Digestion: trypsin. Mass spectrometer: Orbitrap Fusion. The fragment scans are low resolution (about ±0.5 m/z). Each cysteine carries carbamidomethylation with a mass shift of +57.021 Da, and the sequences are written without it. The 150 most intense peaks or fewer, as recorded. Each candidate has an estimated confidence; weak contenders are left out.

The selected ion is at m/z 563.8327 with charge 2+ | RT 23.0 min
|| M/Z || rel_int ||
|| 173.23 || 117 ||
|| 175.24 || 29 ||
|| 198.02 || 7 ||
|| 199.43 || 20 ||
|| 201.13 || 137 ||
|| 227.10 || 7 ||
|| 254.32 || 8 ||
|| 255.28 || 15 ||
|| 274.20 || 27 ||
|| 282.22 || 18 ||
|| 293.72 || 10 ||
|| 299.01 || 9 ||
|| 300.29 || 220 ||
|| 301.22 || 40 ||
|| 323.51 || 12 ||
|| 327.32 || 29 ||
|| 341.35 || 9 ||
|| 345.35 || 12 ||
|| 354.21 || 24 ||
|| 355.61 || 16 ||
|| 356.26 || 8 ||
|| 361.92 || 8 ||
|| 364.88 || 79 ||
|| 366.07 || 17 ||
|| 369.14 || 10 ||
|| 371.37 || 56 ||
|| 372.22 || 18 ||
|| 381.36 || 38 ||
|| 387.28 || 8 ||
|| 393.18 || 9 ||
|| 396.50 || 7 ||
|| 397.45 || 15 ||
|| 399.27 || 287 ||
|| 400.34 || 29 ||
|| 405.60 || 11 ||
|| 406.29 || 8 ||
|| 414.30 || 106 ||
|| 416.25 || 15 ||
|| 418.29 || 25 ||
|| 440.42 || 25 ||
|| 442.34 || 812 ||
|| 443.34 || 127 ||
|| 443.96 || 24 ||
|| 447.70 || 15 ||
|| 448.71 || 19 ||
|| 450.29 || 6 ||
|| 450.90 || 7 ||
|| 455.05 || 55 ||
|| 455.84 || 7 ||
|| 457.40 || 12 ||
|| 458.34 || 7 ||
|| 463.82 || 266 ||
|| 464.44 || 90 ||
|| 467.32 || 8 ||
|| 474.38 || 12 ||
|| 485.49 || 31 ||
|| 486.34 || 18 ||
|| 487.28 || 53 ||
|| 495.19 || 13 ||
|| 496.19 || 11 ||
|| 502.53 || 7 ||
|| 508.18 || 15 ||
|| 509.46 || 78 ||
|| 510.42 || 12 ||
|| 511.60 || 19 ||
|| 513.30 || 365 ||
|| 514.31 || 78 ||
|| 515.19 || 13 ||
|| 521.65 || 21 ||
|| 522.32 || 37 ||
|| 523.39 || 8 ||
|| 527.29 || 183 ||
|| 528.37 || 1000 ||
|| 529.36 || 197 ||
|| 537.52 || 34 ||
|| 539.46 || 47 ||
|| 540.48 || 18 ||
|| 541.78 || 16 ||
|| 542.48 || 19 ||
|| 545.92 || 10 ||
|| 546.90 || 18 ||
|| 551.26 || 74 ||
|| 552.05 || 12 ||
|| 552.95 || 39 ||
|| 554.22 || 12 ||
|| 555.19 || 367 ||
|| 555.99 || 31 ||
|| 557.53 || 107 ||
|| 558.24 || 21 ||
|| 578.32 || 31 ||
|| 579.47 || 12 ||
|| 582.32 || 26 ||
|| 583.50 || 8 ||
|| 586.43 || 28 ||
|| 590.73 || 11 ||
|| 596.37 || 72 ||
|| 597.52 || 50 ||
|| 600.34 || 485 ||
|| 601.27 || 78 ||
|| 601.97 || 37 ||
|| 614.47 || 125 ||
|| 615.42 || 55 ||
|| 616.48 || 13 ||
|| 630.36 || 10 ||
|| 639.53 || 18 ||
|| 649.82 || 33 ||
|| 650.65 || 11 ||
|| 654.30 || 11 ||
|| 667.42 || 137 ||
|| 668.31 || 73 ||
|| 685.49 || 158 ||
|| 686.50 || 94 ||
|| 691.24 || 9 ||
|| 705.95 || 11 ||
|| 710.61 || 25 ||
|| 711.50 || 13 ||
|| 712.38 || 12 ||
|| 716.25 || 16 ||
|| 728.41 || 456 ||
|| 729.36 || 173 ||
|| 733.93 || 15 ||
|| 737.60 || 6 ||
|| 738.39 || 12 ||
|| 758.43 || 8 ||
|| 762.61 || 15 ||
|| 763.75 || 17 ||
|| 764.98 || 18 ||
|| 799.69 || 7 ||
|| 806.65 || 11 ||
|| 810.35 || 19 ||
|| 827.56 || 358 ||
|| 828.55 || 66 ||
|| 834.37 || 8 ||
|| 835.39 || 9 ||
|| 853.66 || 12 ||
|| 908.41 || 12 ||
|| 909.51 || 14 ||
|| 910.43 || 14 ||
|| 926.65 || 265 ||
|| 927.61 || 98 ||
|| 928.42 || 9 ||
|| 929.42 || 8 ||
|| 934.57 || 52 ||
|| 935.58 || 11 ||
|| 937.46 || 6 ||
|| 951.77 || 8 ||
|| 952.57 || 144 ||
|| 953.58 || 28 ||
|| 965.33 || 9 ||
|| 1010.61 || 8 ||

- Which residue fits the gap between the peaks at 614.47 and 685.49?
  Here the gap is 71.02, a match for alanine (A) with its residue mass of 71.04.

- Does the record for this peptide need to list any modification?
  No.

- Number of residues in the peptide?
  Length: 11 residues.

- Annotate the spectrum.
  y(1) 175.24, y(2) 274.20, y(4) 442.34, y(5) 513.30, y(6) 600.34, y(7) 728.41, y(8) 827.56, y(8)++ 414.30, y(9) 926.65, y(9)++ 463.82, b(2) 201.13, b(3) 300.29, b(4) 399.27, b(5) 527.29, b(6) 614.47, b(7) 685.49, b(10) 952.57, y(3)-H2O 327.32, y(6)-H2O 582.32, b(4)-H2O 381.36, b(6)-H2O 596.37, b(7)-H2O 667.42, b(10)-H2O 934.57, a(2) 173.23, a(4) 371.37, a(6) 586.43, prec-H2O++ 555.19, b(4) M+1 400.34, y(4) M+1 443.34, y(5) M+1 514.31, y(6)-H2O M+1 583.50, y(6) M+1 601.27, b(6) M+1 615.42, y(7) M+1 729.36, y(8) M+1 828.55, y(9) M+1 927.61, b(10) M+1 953.58

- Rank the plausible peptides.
  TVVVQSAPAVR
Reliability: secure, 99%
Alternatives: none in contention